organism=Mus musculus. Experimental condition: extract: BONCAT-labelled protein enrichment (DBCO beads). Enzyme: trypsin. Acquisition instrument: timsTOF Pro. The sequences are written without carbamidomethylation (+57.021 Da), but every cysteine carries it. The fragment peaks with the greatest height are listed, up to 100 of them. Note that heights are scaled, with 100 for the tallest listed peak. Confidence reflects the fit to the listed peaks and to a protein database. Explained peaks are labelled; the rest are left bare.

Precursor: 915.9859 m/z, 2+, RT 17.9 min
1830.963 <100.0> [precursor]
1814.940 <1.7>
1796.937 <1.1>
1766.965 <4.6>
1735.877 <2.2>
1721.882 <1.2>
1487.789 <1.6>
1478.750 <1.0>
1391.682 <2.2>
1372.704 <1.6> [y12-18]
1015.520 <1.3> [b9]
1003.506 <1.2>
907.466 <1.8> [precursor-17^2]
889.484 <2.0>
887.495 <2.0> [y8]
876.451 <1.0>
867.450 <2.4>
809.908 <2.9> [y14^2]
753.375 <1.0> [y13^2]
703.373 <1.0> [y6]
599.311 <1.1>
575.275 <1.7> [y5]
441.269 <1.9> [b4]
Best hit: VLLDLDM[Oxidation]QAIKDNQAK
How sure: probable, 90%
Modifications: oxidation on M7
Theoretical neutral mass: 1829.9557 Da
Bonds covered: 7 of 15
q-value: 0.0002
Precursor neutral mass: 1829.957 Da
Order not shown by the fragments: V1-L2, L5-Q8, D12-K16